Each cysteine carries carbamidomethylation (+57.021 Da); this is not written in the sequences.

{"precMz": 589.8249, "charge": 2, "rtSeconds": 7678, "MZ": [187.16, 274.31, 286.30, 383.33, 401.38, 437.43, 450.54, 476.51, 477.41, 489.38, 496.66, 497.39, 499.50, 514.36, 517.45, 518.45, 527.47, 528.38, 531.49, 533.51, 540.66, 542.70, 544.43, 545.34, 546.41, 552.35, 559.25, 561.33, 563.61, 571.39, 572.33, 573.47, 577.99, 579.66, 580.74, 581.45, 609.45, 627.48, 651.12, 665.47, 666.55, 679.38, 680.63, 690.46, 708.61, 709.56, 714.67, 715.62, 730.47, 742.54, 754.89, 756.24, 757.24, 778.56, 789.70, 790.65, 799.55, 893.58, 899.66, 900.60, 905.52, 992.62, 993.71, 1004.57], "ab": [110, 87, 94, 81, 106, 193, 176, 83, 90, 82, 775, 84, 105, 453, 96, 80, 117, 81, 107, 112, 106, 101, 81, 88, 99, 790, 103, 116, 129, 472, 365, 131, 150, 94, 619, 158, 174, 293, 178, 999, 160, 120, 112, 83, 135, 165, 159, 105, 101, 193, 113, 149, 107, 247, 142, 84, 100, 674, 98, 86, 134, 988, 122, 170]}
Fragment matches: 274.31 = y2 +VR, 437.43 = y3 +Y, 552.35 = y4 +D, 665.47 = y5 +L, 778.56 = y6 +L, 893.58 = y7 +D, 992.62 = y8 +V, 546.41 = y9^2+ +V, 187.16 = b2 +SV, 286.30 = b3 +V, 401.38 = b4 +D, 514.36 = b5 +L, 627.48 = b6 +L, 742.54 = b7 +D, 905.52 = b8 +Y, 1004.57 = b9 +V, 383.33 = b4-18, 609.45 = b6-18, 580.74 = precursor-18^2+, 666.55 = y5 isotope, 993.71 = y8 isotope
Match: SVVDLLDYVR
Probability: 0.99
PTMs: none
Elemental formula: C53H87N13O17
Calculated monoisotopic mass: 1177.6343 Da
Intensity explained: 53%
Bonds covered: 9 of 9
Order not fixed by the main ion series: none

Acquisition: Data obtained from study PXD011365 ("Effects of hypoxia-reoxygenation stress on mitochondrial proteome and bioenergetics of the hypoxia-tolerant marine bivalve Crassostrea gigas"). Sample: Magallana gigas. Digestion enzyme: trypsin. The peptide ions were fragmented by CID. The fragment scans are low resolution (about ±0.5 m/z).